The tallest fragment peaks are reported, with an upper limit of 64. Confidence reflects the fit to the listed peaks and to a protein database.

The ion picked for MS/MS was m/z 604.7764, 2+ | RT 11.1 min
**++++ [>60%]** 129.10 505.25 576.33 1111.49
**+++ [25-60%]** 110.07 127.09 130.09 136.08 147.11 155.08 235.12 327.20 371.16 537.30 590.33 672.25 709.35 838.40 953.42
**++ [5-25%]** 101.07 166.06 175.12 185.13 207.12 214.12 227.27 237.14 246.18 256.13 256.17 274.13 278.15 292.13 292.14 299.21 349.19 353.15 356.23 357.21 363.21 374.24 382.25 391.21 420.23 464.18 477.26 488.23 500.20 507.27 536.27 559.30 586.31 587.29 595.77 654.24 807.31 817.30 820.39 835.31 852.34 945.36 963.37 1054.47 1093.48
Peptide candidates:
  PGTDEGDYQVK (firm)
PTMs: none; Chemical formula: C51H77N13O21; Precursor mass error: +2.1 ppm; Matched intensity: 56%; Stretches of unproven order: G6-D7
Peak assignments: imm. Q = 101.07; a2 = 127.09; y1-H2O = 129.10; y1-NH3 = 130.09; imm. Y = 136.08; y1 = 147.11; b2 = 155.08; y2 = 246.18; b3 = 256.13; int YQ = 292.13; b4-H2O = 353.15; y3-H2O = 356.23; y3-NH3 = 357.21; b4 = 371.16; y3 = 374.24; int GDYQ = 464.18; b5 = 500.20; y4 = 537.30; precursor-H2O++ = 595.77; b7-H2O = 654.24; b7 = 672.25; y6 = 709.35; a8 = 807.31; b8-H2O = 817.30; y7-H2O = 820.39; b8 = 835.31; y7 = 838.40; b9-H2O = 945.36; y8 = 953.42; b9 = 963.37; y9 = 1054.47; y10-H2O = 1093.48; y10 = 1111.49

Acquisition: The peptides result from digestion with trypsin. Note that fragmentation was by HCD.